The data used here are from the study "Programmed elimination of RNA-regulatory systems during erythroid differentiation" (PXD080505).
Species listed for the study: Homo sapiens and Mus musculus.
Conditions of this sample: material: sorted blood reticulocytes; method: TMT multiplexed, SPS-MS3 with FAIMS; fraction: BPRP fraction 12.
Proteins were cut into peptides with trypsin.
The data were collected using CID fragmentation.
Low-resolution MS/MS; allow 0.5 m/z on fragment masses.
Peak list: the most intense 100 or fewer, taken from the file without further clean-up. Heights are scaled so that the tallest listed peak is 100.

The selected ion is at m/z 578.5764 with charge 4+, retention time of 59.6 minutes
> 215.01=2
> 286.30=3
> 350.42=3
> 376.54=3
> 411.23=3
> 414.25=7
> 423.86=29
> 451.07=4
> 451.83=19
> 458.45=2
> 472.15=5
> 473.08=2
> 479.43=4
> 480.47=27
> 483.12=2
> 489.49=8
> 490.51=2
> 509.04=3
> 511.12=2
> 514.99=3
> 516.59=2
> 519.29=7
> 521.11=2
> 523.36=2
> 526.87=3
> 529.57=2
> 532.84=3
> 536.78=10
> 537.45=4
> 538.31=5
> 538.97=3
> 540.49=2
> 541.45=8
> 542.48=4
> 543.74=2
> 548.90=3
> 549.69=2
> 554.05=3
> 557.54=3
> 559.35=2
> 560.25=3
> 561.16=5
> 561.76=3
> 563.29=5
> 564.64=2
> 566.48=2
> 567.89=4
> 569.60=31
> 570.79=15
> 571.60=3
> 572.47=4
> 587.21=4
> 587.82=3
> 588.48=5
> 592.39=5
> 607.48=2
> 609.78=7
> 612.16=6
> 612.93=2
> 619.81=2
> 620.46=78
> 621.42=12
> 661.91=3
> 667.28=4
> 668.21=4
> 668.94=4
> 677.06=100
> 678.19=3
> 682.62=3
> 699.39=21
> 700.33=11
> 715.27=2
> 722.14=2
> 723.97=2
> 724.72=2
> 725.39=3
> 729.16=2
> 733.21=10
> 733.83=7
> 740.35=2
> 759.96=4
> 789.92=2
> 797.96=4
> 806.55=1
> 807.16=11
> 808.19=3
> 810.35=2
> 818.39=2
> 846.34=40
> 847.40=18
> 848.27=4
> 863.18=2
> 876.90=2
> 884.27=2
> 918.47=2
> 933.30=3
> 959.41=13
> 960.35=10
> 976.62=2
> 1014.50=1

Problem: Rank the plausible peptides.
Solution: (+229.16)-LEVQFIITGTNHHSEK(+229.16)
Assignment confidence: very high, 99%

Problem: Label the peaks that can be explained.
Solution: y10++ = 677.06, y9++ = 620.46, b5 = 846.34, y8++ = 569.60, b5++ = 423.86, b6++ = 480.47, b4 = 699.39, y10+++ = 451.83, b5 iso1 = 847.40, b6 = 959.41, b4 iso1 = 700.33, y12++ = 807.16, y11++ = 733.21, b7++ = 536.78, y7++ = 541.45, y11+++ = 489.49, y3 = 592.39, b2 = 472.15, b2 iso1 = 473.08

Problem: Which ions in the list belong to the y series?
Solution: y3, y7, y8, y9, y10, y11 and y12.

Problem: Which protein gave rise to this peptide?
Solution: Protein arginine N-methyltransferase 5 (PRMT5, O14744, Homo sapiens), residues 260 to 275; the same sequence is also encoded elsewhere (other genes: 1).

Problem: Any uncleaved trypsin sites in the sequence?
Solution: No missed sites.